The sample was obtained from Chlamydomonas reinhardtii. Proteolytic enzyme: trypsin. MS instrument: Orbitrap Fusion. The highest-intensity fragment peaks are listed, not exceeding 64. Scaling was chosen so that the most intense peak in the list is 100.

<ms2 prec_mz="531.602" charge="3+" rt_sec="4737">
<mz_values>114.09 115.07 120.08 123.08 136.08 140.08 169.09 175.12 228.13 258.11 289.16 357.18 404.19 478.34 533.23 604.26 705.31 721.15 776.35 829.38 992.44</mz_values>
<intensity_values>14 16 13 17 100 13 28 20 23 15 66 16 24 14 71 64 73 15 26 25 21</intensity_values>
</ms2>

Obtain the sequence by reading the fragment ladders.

Precursor m/z 531.602 at 3+ works out to 1591.784 Da neutral mass.

y ladder (C-terminus first), start = water + proton (19.018):
y1 175.12: +156.10 = R
y ion 289.16: +114.04 = maybe N, or G + G
y ion 404.19: +115.03 = D
y ion 533.23: +129.04 = E
y ion 604.26: +71.03 = A
y ion 705.31: +101.05 = T
y ion 776.35: +71.04 = A
From the final y ion to the full peptide (MH+): 816.44 = unidentified residues

b series, read from the N-terminus, beginning at a proton (1.007):
b2 228.13: +227.12 = possibly A + R, or L/I + N, or Q + V (order not shown)
b3 357.18: +129.05 = E

The complement of y 776.35 lies 460.27 from b 357.18: unidentified residues

Together the steps give <gap 227.12>E<gap 460.27>ATAED<gap 114.04>R, with each open stretch written as its mass.

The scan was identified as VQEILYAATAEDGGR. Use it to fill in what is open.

227.12 Da is VQ, whose residues add up to 227.127.
460.27 Da is ILYA, whose residues add up to 460.269.
114.04 Da is GG, whose residues add up to 114.043.
Total: 1591.784 Da calculated, 1591.784 Da from the precursor.

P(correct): 99%
Interpreted peaks: 136.08 immonium Y, 705.31 y(7), 533.23 y(5), 289.16 y(3), 604.26 y(6), 776.35 y(8), 829.38 y(9)-H2O, 404.19 y(4), 228.13 b(2), 992.44 y(10)-H2O, 175.12 y(1), 357.18 b(3), 258.11 internal QE